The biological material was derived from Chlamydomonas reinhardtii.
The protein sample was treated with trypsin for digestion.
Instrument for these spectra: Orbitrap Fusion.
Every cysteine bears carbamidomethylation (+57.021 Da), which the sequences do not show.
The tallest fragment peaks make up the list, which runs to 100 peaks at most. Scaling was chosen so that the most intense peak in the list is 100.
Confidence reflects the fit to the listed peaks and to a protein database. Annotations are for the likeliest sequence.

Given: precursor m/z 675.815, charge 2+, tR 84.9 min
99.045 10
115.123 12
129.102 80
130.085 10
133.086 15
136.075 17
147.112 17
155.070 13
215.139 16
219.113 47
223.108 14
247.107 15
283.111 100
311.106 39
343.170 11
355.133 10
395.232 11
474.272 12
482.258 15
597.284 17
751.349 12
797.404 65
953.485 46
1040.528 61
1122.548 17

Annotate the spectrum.
y1+ +K (147.112) | y3+ +FT (395.232) | y4+ +S (482.258) | y5+ +D (597.284) | y7+ +SL (797.404) | y9+ +GV (953.485) | y10+ +S (1040.528) | b2+ +M[+15.9949]Y (311.106) | y1-H2O+ (129.102) | y1-NH3+ (130.085) | b2-CH4SO+ (247.107) | a2+ (283.111) | imm Y (136.075)

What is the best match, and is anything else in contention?
M[+15.9949]YSGVSLDSFTK
Estimated probability: 99%

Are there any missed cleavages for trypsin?
There are none.

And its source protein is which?
Histidinol dehydrogenase, chloroplastic (CHLRE_02g077350v5, A0A2K3E0A8), residues 381 to 392.